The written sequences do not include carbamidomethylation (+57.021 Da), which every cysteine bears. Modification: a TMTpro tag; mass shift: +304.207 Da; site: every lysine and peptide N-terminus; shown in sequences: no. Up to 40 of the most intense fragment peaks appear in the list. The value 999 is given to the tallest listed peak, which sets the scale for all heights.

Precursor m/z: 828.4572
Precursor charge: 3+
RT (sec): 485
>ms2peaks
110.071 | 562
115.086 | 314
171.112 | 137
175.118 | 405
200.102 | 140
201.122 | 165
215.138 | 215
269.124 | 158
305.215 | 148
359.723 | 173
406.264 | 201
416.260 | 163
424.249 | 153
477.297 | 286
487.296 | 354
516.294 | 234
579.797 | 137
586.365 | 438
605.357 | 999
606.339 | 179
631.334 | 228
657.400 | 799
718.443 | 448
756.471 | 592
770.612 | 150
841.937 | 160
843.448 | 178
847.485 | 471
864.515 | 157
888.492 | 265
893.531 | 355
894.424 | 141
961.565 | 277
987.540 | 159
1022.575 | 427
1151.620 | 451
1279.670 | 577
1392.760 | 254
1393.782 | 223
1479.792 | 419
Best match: TAQLER(+0.98)SLQEEHVAVAQLR, fairly confident, 90%
Mods: citrullination on R6
Formula: C100[13C]7H180N30[15N]2O35
Error: +1.3 ppm
Matched intensity: 75%
Bonds covered: 17 of 18
Organism: Homo sapiens
Neutral mass: 2482.350 Da
Residues the ladder does not order: Q17-L18
Assignments: y1 (175.118), y3 (416.260), y4 (487.296), y5 (586.365), y6 (657.400), y7 (756.471), y8 (893.531), y9 (1022.575), y10 (1151.620), y11 (1279.670), y12 (1392.760), y13 (1479.792), b1 (406.264), b2 (477.297), b3 (605.357), b4 (718.443), b5 (847.485), y11-H2O 2+ (631.334), b6-NH3 (987.540), VA internal (171.112), AQ internal (200.102), SL internal (201.122), H immonium (110.071), intact tag (305.215)

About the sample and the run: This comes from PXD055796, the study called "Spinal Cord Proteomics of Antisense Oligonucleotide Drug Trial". Organism of origin: Homo sapiens. Conditions of this sample: run type: fraction series; material: spinal cord tissue; extract: high-pH reversed-phase peptide fraction; fraction: 57. Enzyme: trypsin. Measured on Orbitrap Astral (HCD).